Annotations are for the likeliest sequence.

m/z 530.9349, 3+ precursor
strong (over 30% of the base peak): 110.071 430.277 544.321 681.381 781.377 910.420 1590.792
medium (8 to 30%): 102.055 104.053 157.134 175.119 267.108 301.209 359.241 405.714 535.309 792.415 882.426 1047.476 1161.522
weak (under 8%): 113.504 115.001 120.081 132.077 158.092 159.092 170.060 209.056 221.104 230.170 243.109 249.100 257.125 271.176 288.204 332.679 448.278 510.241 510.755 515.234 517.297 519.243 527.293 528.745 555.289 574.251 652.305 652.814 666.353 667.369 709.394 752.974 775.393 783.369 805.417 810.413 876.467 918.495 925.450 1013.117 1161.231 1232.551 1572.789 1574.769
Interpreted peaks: 175.119 y1+, 288.204 y2+, 359.241 y3+, 430.277 y4+, 544.321 y5+, 681.381 y6+, 405.714 y7++, 925.450 y8+, 528.745 y9++, 301.209 b1+, 448.278 b2+, 535.309 b3+, 666.353 b4+, 781.377 b5+, 910.420 b6+, 1047.476 b7+, 1161.522 b8+, 1232.551 b9+, 652.305 b10++, 158.092 y1-NH3+, 271.176 y2-NH3+, 527.293 y5-NH3+, 332.679 y6-NH3++, 792.415 y7-H2O+, 517.297 b3-H2O+, 515.234 b7-H2O++, 882.426 a6+, 1590.792 precursor+, 249.100 internal EH-H2O, 257.125 internal NAA, 267.108 internal EH, 102.055 Imm-E, 104.053 Imm-M, 110.071 Imm-H, 120.081 Imm-F, 230.170 tag ion
Hits:
* [TMT6plex]-AFSMDEHNAALR, 99%
Modifications: a TMT 6/10/11-plex tag on the N-terminus
Monoisotopic mass: 1589.7823 Da
Intensity explained: 86%
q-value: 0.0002
Measured neutral mass: 1589.783 Da
Stretches of unproven order: none

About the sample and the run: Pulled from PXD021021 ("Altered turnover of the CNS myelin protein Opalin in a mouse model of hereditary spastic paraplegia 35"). Sample organism: Mus musculus. Recorded for this sample: material: brain myelin; mixed conditions: wild type and FA2H knockout at 6, 13 and 17 months. Proteins were subjected to digestion with trypsin. Source instrument: LTQ Orbitrap Velos. Peaks come from MaxQuant's processed lists, in which most multiply charged fragments are given as 1+.